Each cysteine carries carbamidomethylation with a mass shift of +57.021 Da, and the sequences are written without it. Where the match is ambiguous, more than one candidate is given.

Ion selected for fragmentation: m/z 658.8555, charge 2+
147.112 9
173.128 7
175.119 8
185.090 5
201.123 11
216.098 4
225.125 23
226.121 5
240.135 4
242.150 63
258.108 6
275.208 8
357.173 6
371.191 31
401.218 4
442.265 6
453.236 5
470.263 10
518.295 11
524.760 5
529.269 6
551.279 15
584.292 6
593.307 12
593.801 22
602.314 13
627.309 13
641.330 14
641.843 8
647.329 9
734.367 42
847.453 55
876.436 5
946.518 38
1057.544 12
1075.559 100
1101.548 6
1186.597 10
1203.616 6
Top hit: LQEVLSENEKK, probability 99%
Mods: none
Mass error: -1.4 ppm
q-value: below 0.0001
Source protein: Structural maintenance of chromosomes protein (Smc2, A0A9J7JAN7)
Position in protein: 263-273
Organism: Cricetulus griseus
Observed mass: 1315.696 Da
Order taken from the database: N8-E9
Peak assignments: 1075.559 y9; 242.150 b2; 847.453 y7; 734.367 y6; 946.518 y8; 371.191 b3; 225.125 b2-NH3; 593.801 y10-NH3++; 602.314 y10++; 1057.544 y9-H2O; 593.307 y10-H2O++; 201.123 internal LS; 518.295 y4; 470.263 b4; 1186.597 y10-NH3; 147.112 y1; 647.329 y5; 275.208 y2; 173.128 internal LS-CO; 258.108 internal QE; 1203.616 y10; 442.265 a4; 453.236 b4-NH3

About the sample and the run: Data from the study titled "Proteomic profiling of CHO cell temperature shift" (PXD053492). Sample species: Cricetulus griseus. Digested with trypsin. MS2 spectra: HCD, acquired on Orbitrap Eclipse.